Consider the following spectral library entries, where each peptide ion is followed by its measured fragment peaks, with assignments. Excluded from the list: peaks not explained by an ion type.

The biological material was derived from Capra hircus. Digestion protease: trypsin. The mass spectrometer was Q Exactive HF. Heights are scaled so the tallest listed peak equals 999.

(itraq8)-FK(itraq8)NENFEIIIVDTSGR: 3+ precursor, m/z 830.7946
158.092	147	y1-NH3
175.119	241	y1
215.115	124	y2-NH3
305.210	229	cleaved tag
420.219	999	y4
424.283	121	a1
452.277	377	b1
499.814	128	b3(2+)
535.246	233	y5
621.355	523	b5(2+)
634.313	280	y6
694.887	182	b6(2+)
747.399	452	y7
750.901	129	b7-NH3(2+)
759.411	742	b7(2+)
815.949	153	b8(2+)
860.483	432	y8
973.570	268	y9
1102.603	211	y10
1249.657	140	y11
1363.714	109	y12
ID confidence: 99%

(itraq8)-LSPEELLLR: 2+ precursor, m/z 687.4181
158.093	127	y1-NH3
175.119	900	y1
227.103	193	PE internal
271.176	171	y2-NH3
288.204	126	y2
356.145	410	PEE internal
390.297	166	a1
418.293	612	b1
443.178	149	SPEE internal
469.229	256	PEEL internal
487.315	172	b2-H2O
505.325	308	b2
514.371	394	y4
582.312	121	PEELL internal
643.413	353	y5
731.416	118	b4
772.456	125	y6
860.462	396	b5
869.509	732	y7
956.540	999	y8
973.545	184	b6
ID confidence: 99%

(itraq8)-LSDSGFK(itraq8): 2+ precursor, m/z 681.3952
305.209	596	cleaved tag
390.300	271	a1
418.292	999	b1
451.315	693	y1
505.324	214	b2
598.384	172	y2
620.352	700	b3
707.388	154	b4
742.439	377	y4
764.400	329	b5
883.479	217	a6
911.475	236	b6
944.495	339	y6
ID confidence: 98%

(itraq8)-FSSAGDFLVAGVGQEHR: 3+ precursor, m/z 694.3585
110.071	160	imm(H)
175.119	286	y1
228.134	51	VAG internal
295.151	89	y2-NH3
312.178	226	y2
424.195	44	y3-NH3
424.282	51	a1
441.220	41	y3
452.275	248	b1
521.298	41	b2-H2O
539.310	88	b2
608.333	118	b3-H2O
609.283	42	y5-NH3
626.303	291	y5
697.374	74	b4
725.369	60	y6
754.402	71	b5
765.367	50	y7-NH3
782.391	396	y7
836.399	74	y8-NH3
853.428	510	y8
869.427	999	b6
952.496	226	y9
988.499	89	a7
1016.495	439	b7
1129.581	126	b8
ID confidence: 99%